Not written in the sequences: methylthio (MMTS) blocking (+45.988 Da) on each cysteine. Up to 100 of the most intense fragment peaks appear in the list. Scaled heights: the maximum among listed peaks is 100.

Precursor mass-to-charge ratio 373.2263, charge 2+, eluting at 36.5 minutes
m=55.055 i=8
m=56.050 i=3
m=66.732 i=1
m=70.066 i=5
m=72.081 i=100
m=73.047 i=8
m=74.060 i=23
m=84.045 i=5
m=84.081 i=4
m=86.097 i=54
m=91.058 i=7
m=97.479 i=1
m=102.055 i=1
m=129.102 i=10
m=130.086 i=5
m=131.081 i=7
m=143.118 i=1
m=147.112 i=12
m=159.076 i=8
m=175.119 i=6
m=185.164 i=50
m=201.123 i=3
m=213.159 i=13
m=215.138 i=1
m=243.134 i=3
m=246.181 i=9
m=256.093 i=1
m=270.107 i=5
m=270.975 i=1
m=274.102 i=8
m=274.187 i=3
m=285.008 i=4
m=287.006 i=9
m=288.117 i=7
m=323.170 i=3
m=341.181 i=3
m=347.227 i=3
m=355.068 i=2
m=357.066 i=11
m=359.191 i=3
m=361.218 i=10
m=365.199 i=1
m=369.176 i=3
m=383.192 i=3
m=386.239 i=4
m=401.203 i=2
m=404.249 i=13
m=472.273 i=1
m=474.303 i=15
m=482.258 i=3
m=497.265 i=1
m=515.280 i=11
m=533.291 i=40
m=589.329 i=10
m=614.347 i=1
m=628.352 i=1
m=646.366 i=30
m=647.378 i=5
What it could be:
* VLEGTVK - 99%
Modifications: none; Elemental formula: C33H60N8O11; Monoisotopic mass: 744.4382 Da; Share of listed intensity explained: 67%; Organism: Saccharomyces cerevisiae; Measured neutral mass: 744.438 Da; Residues the ladder does not order: V1-L2
Peak identities: 147.112 is y1, 246.181 is y2, 347.227 is y3, 404.249 is y4, 533.291 is y5, 213.159 is b2, 129.102 is y1-H2O, 130.086 is y1-NH3, 386.239 is y4-H2O, 515.280 is y5-H2O, 482.258 is b5-H2O, 185.164 is a2, 201.123 is int(TV), 215.138 is int(LE-CO), 243.134 is int(LE), 270.107 is int(EGT-H2O), 288.117 is int(EGT), 401.203 is int(LEGT), 72.081 is immonium V, 74.060 is immonium T, 84.045 is immonium E-H2O, 84.081 is immonium K-NH3, 86.097 is immonium L/I, 102.055 is immonium E
Likely co-fragmented peptide: TGDLSVR (2+, m/z 374.20): 159.076 is b2, 175.119 is y1, 274.102 is b3, 274.187 is y2, 361.218 is y3, 474.303 is y4, 589.329 is y5

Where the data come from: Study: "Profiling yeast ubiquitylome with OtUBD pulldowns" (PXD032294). Organism: Saccharomyces cerevisiae. Digestion was done with trypsin. Analysis was carried out on Q Exactive.